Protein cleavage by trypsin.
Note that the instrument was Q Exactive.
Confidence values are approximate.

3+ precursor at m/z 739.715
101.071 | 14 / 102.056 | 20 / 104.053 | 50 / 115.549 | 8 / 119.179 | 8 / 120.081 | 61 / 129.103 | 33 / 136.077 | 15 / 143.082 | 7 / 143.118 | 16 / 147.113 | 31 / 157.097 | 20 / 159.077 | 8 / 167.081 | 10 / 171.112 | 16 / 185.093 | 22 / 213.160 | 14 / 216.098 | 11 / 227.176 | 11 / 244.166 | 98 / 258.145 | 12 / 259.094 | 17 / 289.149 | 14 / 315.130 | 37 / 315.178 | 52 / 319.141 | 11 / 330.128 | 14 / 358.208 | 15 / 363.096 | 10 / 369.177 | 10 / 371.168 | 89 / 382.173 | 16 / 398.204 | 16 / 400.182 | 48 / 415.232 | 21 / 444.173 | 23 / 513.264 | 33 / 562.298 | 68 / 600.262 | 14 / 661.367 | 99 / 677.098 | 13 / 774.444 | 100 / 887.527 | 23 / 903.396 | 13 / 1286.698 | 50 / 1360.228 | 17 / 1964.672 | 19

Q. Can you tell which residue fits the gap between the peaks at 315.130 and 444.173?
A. Gap of 129.043 observed, consistent with residue mass 129.043 for glutamate (E).

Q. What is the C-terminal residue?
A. The residue is lysine (K).

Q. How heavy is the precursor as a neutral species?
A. The value is 2216.123 Da, the product of (m/z − 1.00728) and 3.

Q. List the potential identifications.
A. NAEEVGLSMPSSQIIVFGNPK (firm)

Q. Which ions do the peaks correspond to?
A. 101.071: imm Q, 102.056: imm E, 104.053: imm M, 120.081: imm F, 129.103: y1-H2O, 143.118: internal GL-CO, 147.113: y1, 157.097: internal VG, 167.081: internal PS-H2O, 171.112: internal GL, 185.093: internal PS, 213.160: internal IV, 216.098: internal SQ, 227.176: internal II, 244.166: y2, 258.145: internal GLS, 259.094: internal EE, 315.130: b3, 319.141: internal FGN, 330.128: internal AEE, 358.208: y3, 398.204: y4-NH3, 400.182: internal PSSQ, 415.232: y4, 444.173: b4, 513.264: internal PSSQI, 562.298: y5, 600.262: b6, 661.367: y6, 774.444: y7, 887.527: y8, 1286.698: y12

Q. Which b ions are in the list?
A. b3, b4 and b6.

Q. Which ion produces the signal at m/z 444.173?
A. The peak at m/z 444.173 is the ion b4, which here means the first 4 residues (NAEE), charge 1+.

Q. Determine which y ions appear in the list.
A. y1, y2, y3, y4, y5, y6, y7, y8 and y12.

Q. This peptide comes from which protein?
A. Putative exported beta-lactamase protein (TPE_2035, S6A8V9, Treponema pedis), residues 62 to 82.